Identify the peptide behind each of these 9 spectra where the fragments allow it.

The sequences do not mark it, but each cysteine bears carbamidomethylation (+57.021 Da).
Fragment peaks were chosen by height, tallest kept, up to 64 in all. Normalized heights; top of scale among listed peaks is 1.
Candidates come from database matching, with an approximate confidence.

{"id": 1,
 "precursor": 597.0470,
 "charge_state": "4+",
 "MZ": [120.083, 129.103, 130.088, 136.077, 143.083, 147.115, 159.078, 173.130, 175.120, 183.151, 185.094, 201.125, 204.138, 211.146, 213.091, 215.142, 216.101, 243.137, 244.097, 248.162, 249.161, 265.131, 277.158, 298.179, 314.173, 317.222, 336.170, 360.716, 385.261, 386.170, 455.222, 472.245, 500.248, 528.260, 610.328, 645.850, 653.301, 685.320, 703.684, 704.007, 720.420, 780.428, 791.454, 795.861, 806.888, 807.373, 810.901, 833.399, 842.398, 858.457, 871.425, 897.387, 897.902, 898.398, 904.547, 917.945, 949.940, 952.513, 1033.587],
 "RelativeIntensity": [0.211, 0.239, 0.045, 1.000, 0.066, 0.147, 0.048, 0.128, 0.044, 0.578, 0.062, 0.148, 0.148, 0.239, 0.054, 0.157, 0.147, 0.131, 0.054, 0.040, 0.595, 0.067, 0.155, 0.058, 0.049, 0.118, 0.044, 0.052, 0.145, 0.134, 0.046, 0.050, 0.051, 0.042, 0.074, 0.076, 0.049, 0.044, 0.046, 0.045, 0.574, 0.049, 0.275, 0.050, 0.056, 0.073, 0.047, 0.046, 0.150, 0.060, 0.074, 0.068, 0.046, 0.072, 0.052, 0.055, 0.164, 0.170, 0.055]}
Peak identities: 129.103: y1-H2O, 130.088: y1-NH3, 136.077: Y immonium, 147.115: y1, 204.138: y2, 249.161: a2, 277.158: b2, 298.179: internal PLS, 317.222: y3, 703.684: y20+++, 806.888: y15++, 833.399: y16-H2O++, 842.398: y16++, 871.425: y8, 897.902: y17-NH3++, 898.398: y17-NH3++ M+1, 917.945: y18-CH4SO++, 949.940: y18++
Candidates:
1) YLPLSQAAEGHSLM(ox)ESSNHIGK - 90%
Chemical formula: C102H161N29O35S
Bonds covered: 8 of 21

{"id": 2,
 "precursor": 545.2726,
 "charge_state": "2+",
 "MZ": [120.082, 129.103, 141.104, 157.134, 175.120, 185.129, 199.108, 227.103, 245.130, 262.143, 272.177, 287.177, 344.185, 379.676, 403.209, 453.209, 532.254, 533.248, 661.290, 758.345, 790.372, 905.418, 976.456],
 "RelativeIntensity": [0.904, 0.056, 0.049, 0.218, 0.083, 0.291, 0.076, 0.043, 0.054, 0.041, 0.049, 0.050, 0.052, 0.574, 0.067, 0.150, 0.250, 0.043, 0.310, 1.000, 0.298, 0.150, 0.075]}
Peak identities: 120.082: F immonium, 157.134: a2, 175.120: y1, 185.129: b2, 199.108: internal PE-CO, 227.103: internal PE, 245.130: internal FP, 379.676: y6++, 403.209: y3, 453.209: y7++, 532.254: y4, 661.290: y5, 758.345: y6, 905.418: y7, 976.456: y8
Candidates:
1) LAFPEENNR - 99%
Chemical formula: C47H72N14O16
Bonds covered: 7 of 8

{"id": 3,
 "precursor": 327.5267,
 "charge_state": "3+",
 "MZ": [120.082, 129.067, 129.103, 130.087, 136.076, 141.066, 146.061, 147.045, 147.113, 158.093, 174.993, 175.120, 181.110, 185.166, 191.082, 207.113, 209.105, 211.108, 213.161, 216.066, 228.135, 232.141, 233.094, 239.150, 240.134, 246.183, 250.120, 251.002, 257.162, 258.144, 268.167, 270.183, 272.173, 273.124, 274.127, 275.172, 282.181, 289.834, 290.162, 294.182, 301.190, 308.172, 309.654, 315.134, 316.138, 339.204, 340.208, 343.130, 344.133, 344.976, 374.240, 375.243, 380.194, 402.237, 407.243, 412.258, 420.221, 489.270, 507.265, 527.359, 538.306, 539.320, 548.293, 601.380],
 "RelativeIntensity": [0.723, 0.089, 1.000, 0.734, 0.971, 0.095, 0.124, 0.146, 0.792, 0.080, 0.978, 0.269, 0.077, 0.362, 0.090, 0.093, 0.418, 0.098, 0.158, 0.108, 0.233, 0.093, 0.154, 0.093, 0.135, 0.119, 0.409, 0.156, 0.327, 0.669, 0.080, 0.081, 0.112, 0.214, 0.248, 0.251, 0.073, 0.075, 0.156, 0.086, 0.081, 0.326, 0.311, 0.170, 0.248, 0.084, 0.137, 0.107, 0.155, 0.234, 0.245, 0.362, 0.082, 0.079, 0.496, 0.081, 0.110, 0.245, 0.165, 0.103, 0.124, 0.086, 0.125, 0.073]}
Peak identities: 158.093: y1-NH3, 175.120: y1, 289.834: y7+++, 301.190: y5++, 380.194: b3, 601.380: y5
Candidates:
1) LHELANKR - 30%
2) PGLGGPQVQK - 10%
More than one sequence is compatible with the scan.

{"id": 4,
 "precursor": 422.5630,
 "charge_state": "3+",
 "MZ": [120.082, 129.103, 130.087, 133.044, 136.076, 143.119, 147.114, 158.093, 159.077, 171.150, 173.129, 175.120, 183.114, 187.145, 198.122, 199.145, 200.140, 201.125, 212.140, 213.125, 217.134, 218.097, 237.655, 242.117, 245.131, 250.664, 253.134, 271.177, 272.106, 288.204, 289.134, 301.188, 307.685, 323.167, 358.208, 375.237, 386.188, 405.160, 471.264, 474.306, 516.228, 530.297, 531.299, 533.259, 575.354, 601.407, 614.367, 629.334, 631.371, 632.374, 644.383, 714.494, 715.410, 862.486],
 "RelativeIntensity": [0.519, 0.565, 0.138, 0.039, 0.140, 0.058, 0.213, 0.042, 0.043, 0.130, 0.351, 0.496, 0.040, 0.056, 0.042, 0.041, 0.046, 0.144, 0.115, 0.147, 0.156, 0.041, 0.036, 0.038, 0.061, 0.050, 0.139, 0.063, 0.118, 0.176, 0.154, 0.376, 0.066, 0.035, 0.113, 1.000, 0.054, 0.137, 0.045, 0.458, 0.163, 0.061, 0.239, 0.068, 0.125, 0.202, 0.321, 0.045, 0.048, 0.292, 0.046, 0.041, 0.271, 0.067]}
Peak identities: 120.082: F immonium, 133.044: C(cam) immonium, 158.093: y1-NH3, 159.077: internal TG, 173.129: internal TV-CO, 175.120: y1, 183.114: internal TV-H2O, 201.125: internal TV, 217.134: internal PF-CO, 237.655: y4++, 245.131: internal PF, 271.177: y2-NH3, 272.106: b2-NH3, 288.204: y2, 289.134: b2, 307.685: y6-H2O++, 358.208: y3-NH3, 375.237: y3, 386.188: b3, 405.160: internal CPF, 474.306: y4, 516.228: b4-NH3, 533.259: b4, 575.354: y5, 614.367: y6-H2O, 632.374: y6, 715.410: y7-H2O, 862.486: y8-H2O
Candidates:
1) KCPFTGTVSIR - 99%
Chemical formula: C55H92N16O16S
Bonds covered: 9 of 10

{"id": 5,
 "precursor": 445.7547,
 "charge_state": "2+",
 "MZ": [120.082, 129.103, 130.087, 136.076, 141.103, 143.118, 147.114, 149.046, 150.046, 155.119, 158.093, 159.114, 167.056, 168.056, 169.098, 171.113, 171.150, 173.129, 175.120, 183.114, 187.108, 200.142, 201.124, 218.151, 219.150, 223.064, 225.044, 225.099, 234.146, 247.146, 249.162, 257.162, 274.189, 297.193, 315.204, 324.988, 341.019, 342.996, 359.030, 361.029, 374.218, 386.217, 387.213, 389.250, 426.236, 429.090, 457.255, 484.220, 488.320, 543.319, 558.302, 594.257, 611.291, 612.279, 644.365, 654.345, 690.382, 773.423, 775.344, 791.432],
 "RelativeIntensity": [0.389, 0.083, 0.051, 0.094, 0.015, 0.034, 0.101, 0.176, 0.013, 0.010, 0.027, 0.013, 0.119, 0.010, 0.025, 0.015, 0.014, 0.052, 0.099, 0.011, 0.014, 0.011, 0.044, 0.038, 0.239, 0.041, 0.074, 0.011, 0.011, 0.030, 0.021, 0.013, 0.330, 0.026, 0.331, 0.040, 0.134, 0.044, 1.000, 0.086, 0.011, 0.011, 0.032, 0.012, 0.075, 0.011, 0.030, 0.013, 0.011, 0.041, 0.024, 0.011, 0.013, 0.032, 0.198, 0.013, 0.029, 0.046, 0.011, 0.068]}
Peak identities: 120.082: F immonium, 129.103: y1-H2O, 130.087: y1-NH3, 147.114: y1, 200.142: y2-H2O, 201.124: y2-NH3, 218.151: y2, 219.150: a2, 247.146: b2, 297.193: y3-H2O, 315.204: y3, 387.213: y7-H2O++, 426.236: y4-H2O, 543.319: y5, 558.302: b5-H2O, 644.365: y6, 773.423: y7-H2O, 791.432: y7
Candidates:
1) VFTVEPAK - 99%
Chemical formula: C42H67N9O12
Bonds covered: 6 of 7

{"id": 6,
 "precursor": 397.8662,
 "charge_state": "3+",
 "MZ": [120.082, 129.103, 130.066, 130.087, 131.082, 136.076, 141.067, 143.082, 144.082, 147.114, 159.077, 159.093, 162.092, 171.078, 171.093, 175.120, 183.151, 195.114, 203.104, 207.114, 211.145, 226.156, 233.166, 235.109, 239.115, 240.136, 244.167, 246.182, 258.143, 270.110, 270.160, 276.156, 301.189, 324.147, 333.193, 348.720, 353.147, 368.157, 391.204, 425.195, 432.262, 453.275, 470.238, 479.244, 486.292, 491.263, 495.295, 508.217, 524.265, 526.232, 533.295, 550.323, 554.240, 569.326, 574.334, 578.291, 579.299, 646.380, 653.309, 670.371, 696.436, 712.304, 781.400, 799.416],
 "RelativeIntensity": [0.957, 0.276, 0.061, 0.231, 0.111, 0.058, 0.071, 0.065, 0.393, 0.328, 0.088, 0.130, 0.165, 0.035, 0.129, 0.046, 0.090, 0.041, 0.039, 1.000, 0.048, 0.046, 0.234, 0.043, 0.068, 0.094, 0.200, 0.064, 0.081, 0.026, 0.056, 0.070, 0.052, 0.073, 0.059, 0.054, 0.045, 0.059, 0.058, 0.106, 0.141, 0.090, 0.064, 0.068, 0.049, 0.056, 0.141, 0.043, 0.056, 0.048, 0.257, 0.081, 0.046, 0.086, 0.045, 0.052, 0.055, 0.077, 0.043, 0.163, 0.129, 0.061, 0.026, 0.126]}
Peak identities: 120.082: F immonium, 129.103: y1-H2O, 130.087: y1-NH3, 131.082: internal GT-CO, 141.067: internal GT-H2O, 147.114: y1, 159.077: internal GT, 159.093: W immonium, 207.114: a2, 235.109: b2, 239.115: internal TH, 246.182: y2, 324.147: internal HW, 368.157: internal ETH, 391.204: y6-H2O++, 425.195: internal THW, 432.262: y3, 470.238: y8-H2O++, 479.244: y8++, 524.265: internal THWV, 554.240: internal ETHW, 569.326: y4, 670.371: y5, 781.400: y6-H2O, 799.416: y6
Candidates:
1) SFGTETHWVK - 99%
Chemical formula: C55H78N14O16
Bonds covered: 7 of 9

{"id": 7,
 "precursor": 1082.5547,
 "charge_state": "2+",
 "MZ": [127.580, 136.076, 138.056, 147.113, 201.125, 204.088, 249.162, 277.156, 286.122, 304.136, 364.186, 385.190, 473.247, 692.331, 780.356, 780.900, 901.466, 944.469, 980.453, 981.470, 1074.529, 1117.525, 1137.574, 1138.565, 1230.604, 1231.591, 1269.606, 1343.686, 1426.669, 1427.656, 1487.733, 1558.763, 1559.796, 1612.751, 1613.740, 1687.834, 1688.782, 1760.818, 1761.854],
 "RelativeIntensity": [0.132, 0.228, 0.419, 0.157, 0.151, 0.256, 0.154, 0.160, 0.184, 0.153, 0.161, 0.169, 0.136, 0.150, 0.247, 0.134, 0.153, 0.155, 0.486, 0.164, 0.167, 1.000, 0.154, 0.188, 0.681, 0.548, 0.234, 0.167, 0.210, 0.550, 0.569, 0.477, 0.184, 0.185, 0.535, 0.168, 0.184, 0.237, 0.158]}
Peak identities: 136.076: Y immonium, 201.125: internal SL, 249.162: a2, 277.156: b2, 364.186: b3, 473.247: y4, 780.356: y6, 944.469: y17++, 980.453: y8, 1117.525: y9, 1230.604: y10, 1343.686: y11, 1487.733: y13, 1558.763: y14, 1687.834: y15
Candidates:
1) LYSLEAGSIIHSLCFSPNR - 99%
Chemical formula: C96H150N26O29S
Bonds covered: 11 of 18

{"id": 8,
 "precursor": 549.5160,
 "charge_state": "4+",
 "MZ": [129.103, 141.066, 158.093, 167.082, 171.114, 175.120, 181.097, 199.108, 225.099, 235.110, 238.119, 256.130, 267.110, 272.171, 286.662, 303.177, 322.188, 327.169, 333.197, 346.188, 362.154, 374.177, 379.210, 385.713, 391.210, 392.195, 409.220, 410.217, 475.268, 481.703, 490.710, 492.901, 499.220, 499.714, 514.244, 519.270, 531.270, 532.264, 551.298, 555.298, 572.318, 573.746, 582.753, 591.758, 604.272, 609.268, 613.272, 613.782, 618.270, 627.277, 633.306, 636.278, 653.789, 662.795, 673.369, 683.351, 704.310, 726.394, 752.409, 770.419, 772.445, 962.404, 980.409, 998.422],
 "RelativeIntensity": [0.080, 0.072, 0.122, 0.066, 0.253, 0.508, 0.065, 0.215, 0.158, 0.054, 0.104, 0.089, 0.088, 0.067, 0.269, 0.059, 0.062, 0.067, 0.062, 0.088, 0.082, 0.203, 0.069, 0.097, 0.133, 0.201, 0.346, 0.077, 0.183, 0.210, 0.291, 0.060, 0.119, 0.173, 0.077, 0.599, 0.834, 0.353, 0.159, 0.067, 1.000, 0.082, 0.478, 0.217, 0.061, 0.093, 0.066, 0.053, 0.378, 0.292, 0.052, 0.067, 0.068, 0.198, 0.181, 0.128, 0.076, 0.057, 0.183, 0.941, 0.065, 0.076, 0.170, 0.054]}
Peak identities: 158.093: y1-NH3, 171.114: internal TP-CO, 175.120: y1, 181.097: internal TP-H2O, 199.108: internal TP, 225.099: b2, 238.119: internal PSA-H2O, 256.130: internal PSA, 286.662: y6++, 303.177: y3, 327.169: internal PSAA, 385.713: y8++, 475.268: y5, 490.710: b9-H2O++, 499.220: b4, 499.714: b9++, 572.318: y6, 582.753: b11-H2O++, 591.758: b11++, 618.270: b5-H2O, 627.277: b12++, 636.278: b5, 653.789: b13-H2O++, 662.795: b13++, 673.369: y7, 704.310: b14-H2O++, 752.409: y8-H2O, 770.419: y8, 980.409: b9-H2O, 998.422: b9
Candidates:
1) HSHHHSSSTPSAATPTPTAGAR - 99%
Chemical formula: C90H139N33O32
Bonds covered: 13 of 21

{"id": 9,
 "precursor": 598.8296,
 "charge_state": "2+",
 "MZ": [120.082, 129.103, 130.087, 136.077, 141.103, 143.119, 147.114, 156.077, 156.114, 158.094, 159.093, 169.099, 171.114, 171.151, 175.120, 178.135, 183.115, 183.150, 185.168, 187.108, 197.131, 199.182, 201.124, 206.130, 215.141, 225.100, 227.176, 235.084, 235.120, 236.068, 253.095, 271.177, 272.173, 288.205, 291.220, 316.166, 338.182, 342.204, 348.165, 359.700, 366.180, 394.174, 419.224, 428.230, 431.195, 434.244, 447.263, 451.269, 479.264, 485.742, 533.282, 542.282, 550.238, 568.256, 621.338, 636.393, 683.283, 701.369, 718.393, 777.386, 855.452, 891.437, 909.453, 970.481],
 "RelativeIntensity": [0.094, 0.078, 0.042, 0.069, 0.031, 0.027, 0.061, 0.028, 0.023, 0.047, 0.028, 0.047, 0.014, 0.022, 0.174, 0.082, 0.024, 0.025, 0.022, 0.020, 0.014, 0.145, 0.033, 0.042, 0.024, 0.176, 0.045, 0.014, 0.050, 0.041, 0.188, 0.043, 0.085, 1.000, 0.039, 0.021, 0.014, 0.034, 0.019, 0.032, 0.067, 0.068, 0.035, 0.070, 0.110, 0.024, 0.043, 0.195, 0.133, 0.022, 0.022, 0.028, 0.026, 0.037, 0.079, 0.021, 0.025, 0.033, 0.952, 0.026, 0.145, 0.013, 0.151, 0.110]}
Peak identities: 120.082: F immonium, 141.103: internal PA-CO, 158.094: y1-NH3, 169.099: internal PA, 175.120: y1, 199.182: a2, 225.100: internal DH-CO, 227.176: b2, 235.120: internal HP, 253.095: internal DH, 271.177: y2-NH3, 288.205: y2, 316.166: internal PAF, 342.204: b3, 359.700: y6++, 366.180: internal LDH, 419.224: y7-H2O++, 428.230: y7++, 431.195: internal PAFD, 451.269: a4, 479.264: b4, 485.742: y8++, 542.282: y9++, 621.338: y5, 701.369: y6-NH3, 718.393: y6, 855.452: y7, 891.437: b8-H2O, 909.453: b8, 970.481: y8
Candidates:
1) LLDHPAFDLR - 99%
Chemical formula: C55H85N15O15
Bonds covered: 7 of 9

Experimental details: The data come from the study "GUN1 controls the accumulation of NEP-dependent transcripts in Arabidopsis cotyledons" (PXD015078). The sample analysed here came from Arabidopsis thaliana. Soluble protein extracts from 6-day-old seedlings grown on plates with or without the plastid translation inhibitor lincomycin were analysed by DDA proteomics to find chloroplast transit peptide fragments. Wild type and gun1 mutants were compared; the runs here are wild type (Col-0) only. Digest: trypsin. Run on Q Exactive.